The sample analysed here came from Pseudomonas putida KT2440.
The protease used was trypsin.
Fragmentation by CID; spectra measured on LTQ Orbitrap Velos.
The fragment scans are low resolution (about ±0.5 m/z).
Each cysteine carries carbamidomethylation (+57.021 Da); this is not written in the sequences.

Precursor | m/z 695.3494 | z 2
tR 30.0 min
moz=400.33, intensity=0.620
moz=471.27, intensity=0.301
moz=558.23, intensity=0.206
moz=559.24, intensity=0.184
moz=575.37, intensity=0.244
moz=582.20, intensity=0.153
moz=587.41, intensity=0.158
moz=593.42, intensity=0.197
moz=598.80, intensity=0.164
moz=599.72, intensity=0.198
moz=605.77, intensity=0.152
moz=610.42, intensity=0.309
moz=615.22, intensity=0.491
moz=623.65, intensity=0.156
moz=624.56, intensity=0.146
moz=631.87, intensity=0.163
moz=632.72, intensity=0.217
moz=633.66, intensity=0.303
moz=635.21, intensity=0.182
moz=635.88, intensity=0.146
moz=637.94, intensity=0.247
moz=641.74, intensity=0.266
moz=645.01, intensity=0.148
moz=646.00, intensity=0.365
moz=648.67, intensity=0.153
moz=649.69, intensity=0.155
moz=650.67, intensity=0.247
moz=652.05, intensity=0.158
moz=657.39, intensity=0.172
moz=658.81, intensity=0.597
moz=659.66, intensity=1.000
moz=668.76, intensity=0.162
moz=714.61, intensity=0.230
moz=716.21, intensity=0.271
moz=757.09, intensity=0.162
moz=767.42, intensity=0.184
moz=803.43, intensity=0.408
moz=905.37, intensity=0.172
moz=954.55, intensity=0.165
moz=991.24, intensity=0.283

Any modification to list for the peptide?
No modifications to list.

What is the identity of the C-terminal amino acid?
Residue: arginine (R).

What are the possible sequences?
AVLDSTSTGSAPQR
Probability correct: 0.99

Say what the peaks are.
y3 400.33
y4 471.27
y5 558.23
b6 587.41
y12++ 610.42
y6 615.22
y13++ 659.66
y7 716.21
y8 803.43
y10 991.24

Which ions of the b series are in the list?
b6.

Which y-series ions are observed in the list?
y3, y4, y5, y6, y7, y8, y10, y12 and y13.

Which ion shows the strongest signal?
m/z 659.66 is due to y13++, that is, the last 13 residues (VLDSTSTGSAPQR), charge 2+.

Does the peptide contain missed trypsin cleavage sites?
It has none.